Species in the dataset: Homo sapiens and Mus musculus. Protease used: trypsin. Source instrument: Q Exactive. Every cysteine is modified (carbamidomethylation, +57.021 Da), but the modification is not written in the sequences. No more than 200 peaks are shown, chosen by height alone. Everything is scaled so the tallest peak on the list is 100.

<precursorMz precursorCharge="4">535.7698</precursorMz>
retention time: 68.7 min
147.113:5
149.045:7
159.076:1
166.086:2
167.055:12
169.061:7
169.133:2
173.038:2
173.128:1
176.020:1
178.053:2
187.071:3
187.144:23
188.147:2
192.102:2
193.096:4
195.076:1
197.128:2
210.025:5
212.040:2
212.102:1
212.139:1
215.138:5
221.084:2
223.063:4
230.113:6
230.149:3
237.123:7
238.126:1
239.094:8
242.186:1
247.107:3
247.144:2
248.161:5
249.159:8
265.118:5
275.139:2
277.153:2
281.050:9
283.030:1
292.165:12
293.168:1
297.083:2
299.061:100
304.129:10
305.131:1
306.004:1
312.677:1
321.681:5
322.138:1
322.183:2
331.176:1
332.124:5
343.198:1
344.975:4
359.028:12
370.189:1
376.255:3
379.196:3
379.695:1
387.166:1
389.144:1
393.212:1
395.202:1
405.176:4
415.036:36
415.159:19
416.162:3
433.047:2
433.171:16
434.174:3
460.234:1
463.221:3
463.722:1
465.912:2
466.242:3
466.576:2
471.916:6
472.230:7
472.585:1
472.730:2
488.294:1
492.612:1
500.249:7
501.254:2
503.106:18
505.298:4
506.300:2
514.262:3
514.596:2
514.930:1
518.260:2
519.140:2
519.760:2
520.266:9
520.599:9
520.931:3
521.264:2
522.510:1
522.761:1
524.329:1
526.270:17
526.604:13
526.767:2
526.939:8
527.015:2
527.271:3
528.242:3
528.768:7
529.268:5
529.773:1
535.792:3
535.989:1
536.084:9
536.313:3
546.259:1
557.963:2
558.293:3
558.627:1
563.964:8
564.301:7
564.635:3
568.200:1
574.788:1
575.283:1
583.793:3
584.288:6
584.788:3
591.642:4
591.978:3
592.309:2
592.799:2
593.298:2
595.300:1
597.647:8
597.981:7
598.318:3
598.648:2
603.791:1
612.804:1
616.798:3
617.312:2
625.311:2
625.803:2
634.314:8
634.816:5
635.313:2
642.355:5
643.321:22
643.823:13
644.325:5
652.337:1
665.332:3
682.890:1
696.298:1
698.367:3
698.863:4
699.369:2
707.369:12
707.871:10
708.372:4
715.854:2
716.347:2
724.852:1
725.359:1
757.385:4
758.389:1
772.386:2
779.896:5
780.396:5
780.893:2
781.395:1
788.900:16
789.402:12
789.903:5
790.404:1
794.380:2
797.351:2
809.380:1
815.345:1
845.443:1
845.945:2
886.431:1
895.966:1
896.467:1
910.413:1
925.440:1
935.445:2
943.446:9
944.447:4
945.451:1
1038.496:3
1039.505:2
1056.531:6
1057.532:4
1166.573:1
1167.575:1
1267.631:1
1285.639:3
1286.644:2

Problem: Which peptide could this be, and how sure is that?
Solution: EGYTIYKTQLGEDHEKTK
Assignment confidence: very strong

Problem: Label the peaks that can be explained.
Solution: y1 (147.113), y2 (248.161), y3 (376.255), y4 (505.298), y5 (642.355), y5 2+ (321.681), y6 (757.385), y6 2+ (379.196), y7 (886.431), y8 (943.446), y8 2+ (472.230), y9 (1056.531), y9 2+ (528.768), y10 2+ (592.799), y11 (1285.639), y11 2+ (643.321), y12 2+ (707.369), y12 3+ (471.916), y13 2+ (788.900), y13 3+ (526.270), y14 2+ (845.443), y14 3+ (563.964), y15 2+ (895.966), y15 3+ (597.647), b2 (187.071), y2-H2O (230.149), y5-H2O 2+ (312.677), y6-H2O 2+ (370.189), y8-H2O (925.440), y8-H2O 2+ (463.221), y9-H2O 2+ (519.760), y10-H2O (1166.573), y10-H2O 2+ (583.793), y10-NH3 2+ (584.288), y11-H2O (1267.631), y11-H2O 2+ (634.314), y12-H2O 2+ (698.367), y12-NH3 2+ (698.863), y13-H2O 2+ (779.896), b2-H2O (169.061), b3-H2O (332.124), b4-H2O (433.171), b5-H2O (546.259), b14-H2O 2+ (809.380), a2 (159.076), a3 (322.138), internal TQL (343.198), internal YKT (393.212), internal HEK (395.202), internal TIYK (506.300), y5 2+ iso1 (322.183), y6 2+ iso1 (379.695), b4-H2O iso1 (434.174), y8-H2O 2+ iso1 (463.722), y8 2+ iso1 (472.730), y13 3+ iso1 (526.604), y13 3+ iso2 (526.939), y13 3+ iso3 (527.271), y9 2+ iso1 (529.268), y9 2+ iso2 (529.773), y14 3+ iso1 (564.301), y14 3+ iso2 (564.635), y10-NH3 2+ iso1 (584.788), y10 2+ iso1 (593.298), y15 3+ iso1 (597.981), y15 3+ iso2 (598.318), y15 3+ iso3 (598.648), y11-H2O 2+ iso1 (634.816), y11-H2O 2+ iso2 (635.313), y11 2+ iso1 (643.823), y11 2+ iso2 (644.325), y12-NH3 2+ iso1 (699.369), y12 2+ iso1 (707.871), y12 2+ iso2 (708.372), y6 iso1 (758.389), y13-H2O 2+ iso1 (780.396), y13-H2O 2+ iso2 (780.893), y13-H2O 2+ iso3 (781.395), y13 2+ iso1 (789.402), y13 2+ iso2 (789.903), y13 2+ iso3 (790.404), y14 2+ iso1 (845.945), y15 2+ iso1 (896.467), y8 iso1 (944.447), y8 iso2 (945.451), y9 iso1 (1057.532), y10-H2O iso1 (1167.575), y11 iso1 (1286.644)

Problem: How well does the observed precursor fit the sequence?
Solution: The error is +0.8 ppm relative to the theoretical m/z of 535.7694.

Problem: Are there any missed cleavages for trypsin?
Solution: 2, after K7 and K16.